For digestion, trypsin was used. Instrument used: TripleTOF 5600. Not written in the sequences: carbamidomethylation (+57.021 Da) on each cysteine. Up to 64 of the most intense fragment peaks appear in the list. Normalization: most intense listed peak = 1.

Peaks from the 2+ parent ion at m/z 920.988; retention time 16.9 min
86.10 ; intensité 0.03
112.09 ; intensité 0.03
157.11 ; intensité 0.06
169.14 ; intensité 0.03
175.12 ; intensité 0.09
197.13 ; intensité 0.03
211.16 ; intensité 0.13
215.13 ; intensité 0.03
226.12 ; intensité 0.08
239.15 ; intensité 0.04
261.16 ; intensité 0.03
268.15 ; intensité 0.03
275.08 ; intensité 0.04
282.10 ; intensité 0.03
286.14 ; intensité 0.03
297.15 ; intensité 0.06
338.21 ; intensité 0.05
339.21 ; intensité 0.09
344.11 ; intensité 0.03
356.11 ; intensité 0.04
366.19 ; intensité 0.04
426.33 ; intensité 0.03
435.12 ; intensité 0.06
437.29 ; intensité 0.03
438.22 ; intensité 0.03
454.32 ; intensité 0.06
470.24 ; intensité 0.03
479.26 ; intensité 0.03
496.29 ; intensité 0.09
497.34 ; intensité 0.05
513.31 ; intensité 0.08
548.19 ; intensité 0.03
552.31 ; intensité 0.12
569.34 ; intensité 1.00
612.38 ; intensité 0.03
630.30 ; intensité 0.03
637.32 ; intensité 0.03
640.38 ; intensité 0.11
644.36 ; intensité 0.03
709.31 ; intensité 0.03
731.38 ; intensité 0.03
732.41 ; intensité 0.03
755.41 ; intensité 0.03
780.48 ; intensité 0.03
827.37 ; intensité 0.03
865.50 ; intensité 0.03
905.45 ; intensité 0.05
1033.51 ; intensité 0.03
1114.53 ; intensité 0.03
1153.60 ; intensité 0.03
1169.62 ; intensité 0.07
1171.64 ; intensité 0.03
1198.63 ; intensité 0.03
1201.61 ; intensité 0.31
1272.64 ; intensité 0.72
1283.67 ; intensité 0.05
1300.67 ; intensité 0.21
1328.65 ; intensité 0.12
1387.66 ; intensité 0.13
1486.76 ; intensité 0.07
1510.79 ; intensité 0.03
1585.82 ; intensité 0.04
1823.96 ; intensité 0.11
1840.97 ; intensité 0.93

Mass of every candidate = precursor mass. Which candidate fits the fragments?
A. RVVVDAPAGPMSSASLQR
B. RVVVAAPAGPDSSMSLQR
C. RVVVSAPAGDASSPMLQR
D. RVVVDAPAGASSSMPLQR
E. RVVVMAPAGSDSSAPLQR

D (RVVVDAPAGASSSMPLQR).

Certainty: 99%
Fragment assignments: 175.12 -> y1 | 513.31 -> y4 | 644.36 -> y5 | 731.38 -> y6 | 905.45 -> y8 | 1033.51 -> y10 | 1201.61 -> y12 | 1272.64 -> y13 | 1387.66 -> y14 | 1486.76 -> y15 | 1585.82 -> y16 | 454.32 -> b4 | 569.34 -> b5 | 640.38 -> b6 | 865.50 -> b9 | 1328.65 -> b14 | 157.11 -> y1-H2O | 496.29 -> y4-NH3 | 239.15 -> b2-NH3 | 338.21 -> b3-NH3 | 437.29 -> b4-NH3 | 552.31 -> b5-NH3 | 612.38 -> a6 | 1300.67 -> a14 | 1840.97 -> p | 226.12 -> int. PAG | 470.24 -> int. MPLQ | 86.10 -> immonium L/I | 112.09 -> immonium R-NH3